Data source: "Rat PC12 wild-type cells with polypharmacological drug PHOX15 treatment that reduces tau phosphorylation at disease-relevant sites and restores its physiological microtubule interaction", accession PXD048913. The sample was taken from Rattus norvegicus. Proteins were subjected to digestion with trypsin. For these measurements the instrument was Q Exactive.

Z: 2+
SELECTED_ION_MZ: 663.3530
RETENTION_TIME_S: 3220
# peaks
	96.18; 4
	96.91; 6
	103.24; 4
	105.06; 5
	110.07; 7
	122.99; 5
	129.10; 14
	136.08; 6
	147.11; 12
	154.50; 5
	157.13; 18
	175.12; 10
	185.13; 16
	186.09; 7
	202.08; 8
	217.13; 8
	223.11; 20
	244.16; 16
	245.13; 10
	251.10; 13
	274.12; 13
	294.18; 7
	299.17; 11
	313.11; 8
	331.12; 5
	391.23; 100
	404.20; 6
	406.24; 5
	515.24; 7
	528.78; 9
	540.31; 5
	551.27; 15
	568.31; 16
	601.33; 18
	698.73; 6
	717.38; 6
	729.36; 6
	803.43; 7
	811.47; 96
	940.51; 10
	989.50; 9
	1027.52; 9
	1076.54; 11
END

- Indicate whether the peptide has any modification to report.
  No modifications to list.

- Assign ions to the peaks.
  y1: 147.11
y2: 244.16
y6: 601.33
y8: 811.47
y8++: 406.24
y9: 940.51
b2: 185.13
b3: 299.17
b5: 515.24
y1-H2O: 129.10
a2: 157.13
internal NSE-H2O: 313.11
internal NSE: 331.12
internal PIGTQA: 568.31

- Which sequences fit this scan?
  LANSEPIGTQAPK (90%)

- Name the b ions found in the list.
  b2, b3 and b5.

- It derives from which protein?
  Dystonin (Dst, A0A8I5ZQD4), residues 5617 to 5629 (not unique: other genes encoding it, 1).